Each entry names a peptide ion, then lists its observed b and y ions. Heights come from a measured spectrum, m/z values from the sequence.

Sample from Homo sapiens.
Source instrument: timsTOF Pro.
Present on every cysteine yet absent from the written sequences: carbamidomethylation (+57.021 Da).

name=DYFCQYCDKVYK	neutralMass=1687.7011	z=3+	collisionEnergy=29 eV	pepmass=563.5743
269.173:34 y4^2
310.176:58 y2
406.702:31 y6^2
409.245:26 y3
426.166:67 b3
488.234:52 y7^2
537.340:85 y4
552.263:73 y8^2
586.197:60 b4
632.278:63 y9^2
652.366:47 y5
705.813:100 y10^2
787.344:6 y11^2
812.397:37 y6
975.460:92 y7
1103.519:14 y8
$$$$

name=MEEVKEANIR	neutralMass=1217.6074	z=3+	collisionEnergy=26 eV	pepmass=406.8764
261.090:63 b2
288.203:55 y2
365.714:100 y6^2
390.133:86 b3
402.246:83 y3
415.248:74 y7^2
466.213:37 b8^2
473.283:88 y4
544.291:69 y9^2
602.326:87 y5
730.421:75 y6
746.339:45 b6
817.376:45 b7
829.489:44 y7
958.532:29 y8
$$$$

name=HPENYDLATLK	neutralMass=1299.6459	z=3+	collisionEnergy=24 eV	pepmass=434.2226
235.119:43 b2
260.197:24 y2
361.245:14 y3
432.282:100 y4
478.204:43 b4
545.366:32 y5
582.301:22 y10^2
641.268:38 b5
660.393:19 y6
756.295:38 b6
869.379:18 b7
940.416:16 b8
$$$$

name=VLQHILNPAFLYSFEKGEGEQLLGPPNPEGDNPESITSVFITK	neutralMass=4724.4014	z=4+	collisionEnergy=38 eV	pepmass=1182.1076
248.160:52 y2
361.245:30 y3
493.793:79 b9^2
508.313:53 y4
567.327:30 b10^2
611.340:50 y11^2
623.869:56 b11^2
694.413:48 y6
704.445:93 b6
795.461:35 y7
818.488:56 b7
867.433:39 y16^2
886.972:74 b15^2
951.020:60 b16^2
995.577:16 y9
1021.508:97 y19^2
1044.052:67 b18^2
1050.018:52 y20^2
1124.620:30 y10
1221.672:77 y11
1257.655:78 b22^2
1314.197:100 b23^2
1335.715:67 y12
1342.708:45 b24^2
1496.782:20 b27^2
$$$$

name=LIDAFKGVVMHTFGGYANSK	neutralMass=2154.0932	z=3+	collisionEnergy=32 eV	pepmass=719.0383
227.175:46 b2
342.202:42 b3
348.188:79 y3
413.239:67 b4
541.257:63 y10^2
560.308:41 b5
582.288:97 y5
606.334:28 b11^2
639.310:43 y6
656.311:43 y12^2
656.858:100 b12^2
688.403:38 b6
696.331:76 y7
705.845:81 y13^2
730.392:73 b13^2
734.356:53 y14^2
745.424:54 b7
787.413:50 b15^2
798.404:85 y15^2
843.400:76 y8
868.945:37 b16^2
871.938:70 y16^2
904.464:82 b17^2
907.456:67 y17^2
943.561:24 b9
944.447:78 y9
964.970:95 y18^2
1021.512:72 y19^2
1074.602:27 b10
1081.506:28 y10
1212.547:46 y11
$$$$

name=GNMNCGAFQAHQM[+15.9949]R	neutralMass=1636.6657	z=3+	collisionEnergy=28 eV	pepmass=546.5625
303.112:46 b3
393.687:96 y6^2
450.213:66 y3
467.222:100 y7^2
502.740:38 y8^2
531.251:82 y9^2
587.272:74 y4
611.266:71 y10^2
658.309:9 y5
668.288:85 y11^2
786.368:42 y6
852.313:50 b8
933.436:19 y7
1004.473:19 y8
$$$$

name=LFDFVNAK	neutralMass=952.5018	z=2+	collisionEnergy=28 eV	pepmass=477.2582
218.150:60 y2
332.193:77 y3
376.187:55 b3
431.261:100 y4
523.255:29 b4
578.330:49 y5
693.357:68 y6
840.425:32 y7
$$$$

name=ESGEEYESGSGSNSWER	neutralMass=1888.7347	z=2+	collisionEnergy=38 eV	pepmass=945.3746
403.146:67 b4
490.241:38 y3
532.189:54 b5
577.273:21 y4
691.316:40 y5
695.252:58 b6
778.348:43 y6
824.294:46 b7
835.369:30 y7
922.401:43 y8
979.423:100 y9
1066.455:7 y10
1195.497:49 y11
1313.476:35 b13
$$$$

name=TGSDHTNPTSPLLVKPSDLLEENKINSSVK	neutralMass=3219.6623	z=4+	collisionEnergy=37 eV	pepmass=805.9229
361.135:37 b4
405.672:53 b8^2
420.245:34 y4
445.259:65 y8^2
456.196:27 b9^2
498.194:62 b5
499.712:74 b10^2
534.288:51 y5
548.239:49 b11^2
574.301:65 y10^2
599.242:40 b6
604.781:50 b12^2
647.372:49 y6
661.323:70 b13^2
687.385:29 y12^2
710.857:44 b14^2
713.285:51 b7
775.467:28 y7
788.415:21 y14^2
810.338:29 b8
836.941:59 y15^2
889.510:19 y8
900.989:41 y16^2
911.385:20 b9
924.460:47 b18^2
950.523:40 y17^2
981.002:100 b19^2
998.417:37 b10
1007.065:31 y18^2
1018.553:42 y9
1112.133:60 y20^2
1147.595:24 y10
1206.173:29 y22^2
1208.554:28 b12
$$$$

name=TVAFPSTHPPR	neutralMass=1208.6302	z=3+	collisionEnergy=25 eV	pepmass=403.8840
272.172:59 y2
347.685:91 y6^2
369.224:66 y3
396.212:46 y7^2
469.740:80 b9^2
469.746:95 y8^2
505.264:79 y9^2
506.283:100 y4
607.331:53 y5
694.363:93 y6
791.416:87 y7
1009.521:78 y9
$$$$

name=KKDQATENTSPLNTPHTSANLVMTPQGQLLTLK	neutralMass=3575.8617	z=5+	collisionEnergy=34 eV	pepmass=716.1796
257.197:45 b2
361.245:86 y3
401.209:43 b7^2
458.230:54 b8^2
474.329:38 y4
499.306:46 y9^2
508.754:100 b9^2
549.830:60 y10^2
552.270:45 b10^2
571.320:84 b5
587.413:74 y5
657.338:69 b12^2
672.367:32 b6
714.360:87 b13^2
715.471:46 y6
721.426:44 y13^2
764.884:65 b14^2
772.493:45 y7
801.410:21 b7
857.482:55 y16^2
900.551:36 y8
932.463:90 b17^2
997.604:56 y9
1011.498:55 b19^2
1016.501:51 b9
1068.519:45 b20^2
1098.652:37 y10
1103.533:51 b10
1125.062:39 b21^2
1174.596:43 b22^2
1229.692:32 y11
$$$$

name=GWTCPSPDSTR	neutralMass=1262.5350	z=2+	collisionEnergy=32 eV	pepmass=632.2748
244.108:34 b2
276.167:21 y2
345.156:6 b3
363.199:40 y3
478.226:29 y4
505.186:2 b4
575.278:11 y5
602.239:23 b5
662.310:18 y6
689.271:18 b6
759.363:100 y7
919.394:18 y8
1020.441:30 y9
$$$$

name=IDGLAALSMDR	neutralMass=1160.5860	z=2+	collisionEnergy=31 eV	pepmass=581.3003
470.261:46 b5
508.218:73 y4
541.298:29 b6
621.302:79 y5
692.340:48 y6
763.377:100 y7
933.482:32 y9
1048.509:53 y10
$$$$

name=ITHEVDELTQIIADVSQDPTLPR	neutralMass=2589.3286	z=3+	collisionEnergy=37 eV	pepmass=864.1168
215.139:9 b2
272.172:33 y2
292.182:10 y5^2
348.172:5 b6^2
352.198:5 b3
385.256:6 y3
412.693:8 b7^2
457.241:9 y8^2
469.235:12 b8^2
481.241:6 b4
486.303:7 y4
506.775:7 y9^2
519.759:16 b9^2
564.288:6 y10^2
580.309:14 b5
583.356:100 y5
583.788:41 b10^2
599.807:3 y11^2
640.330:62 b11^2
656.349:10 y12^2
695.336:20 b6
696.872:29 b12^2
698.383:46 y6
712.891:1 y13^2
732.391:19 b13^2
776.920:9 y14^2
789.904:12 b14^2
824.378:34 b7
826.442:48 y7
827.444:21 y15^2
839.438:15 b15^2
882.954:4 b16^2
883.986:6 y16^2
913.474:91 y8
937.463:11 b8
946.984:6 b17^2
948.507:3 y17^2
1004.497:9 b18^2
1006.021:6 y18^2
1012.542:19 y9
1038.510:19 b9
1053.023:3 b19^2
1055.555:3 y19^2
1103.547:7 b20^2
1127.569:36 y10
1160.089:4 b21^2
1166.569:5 b10
1198.606:34 y11
1208.616:3 b22^2
1279.653:14 b11
1311.690:11 y12
1392.737:2 b12
1424.774:2 y13
1463.774:5 b13
1578.801:3 b14
1677.869:1 b15
$$$$